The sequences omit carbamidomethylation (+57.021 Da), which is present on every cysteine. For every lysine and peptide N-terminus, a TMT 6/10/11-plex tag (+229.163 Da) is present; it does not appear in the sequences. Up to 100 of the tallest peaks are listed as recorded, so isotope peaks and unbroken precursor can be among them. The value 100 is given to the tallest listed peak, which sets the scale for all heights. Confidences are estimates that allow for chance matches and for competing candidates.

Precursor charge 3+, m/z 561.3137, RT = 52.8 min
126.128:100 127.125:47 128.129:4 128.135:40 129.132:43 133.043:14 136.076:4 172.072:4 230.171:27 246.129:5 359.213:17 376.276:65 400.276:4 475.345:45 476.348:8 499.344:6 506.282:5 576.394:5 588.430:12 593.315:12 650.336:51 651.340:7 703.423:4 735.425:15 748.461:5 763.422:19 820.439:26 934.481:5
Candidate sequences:
1. EFSGLGNCLVK (0.99)
Source protein: ADP/ATP translocase (slc25a5, Q8JHI0)
Neutral mass: 1680.919 Da
Order taken from the database: none
Assigned peaks:
reporter ion 126.128
reporter ion 127.125
reporter ion 128.129
reporter ion 128.135
reporter ion 129.132
imm C(cam) 133.043
int GN 172.072
whole tag 230.171
b1+ 359.213
y1+ 376.276
y2+ 475.345
y2+ 13C 476.348
b2+ 506.282
y3+ 588.430
b3+ 593.315
b4+ 650.336
b4+ 13C 651.340
a5+ 735.425
y4+ 748.461
b5+ 763.422
b6+ 820.439
b7+ 934.481

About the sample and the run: Source organism: Danio rerio. Proteolytic enzyme: trypsin. For these measurements the instrument was Q Exactive.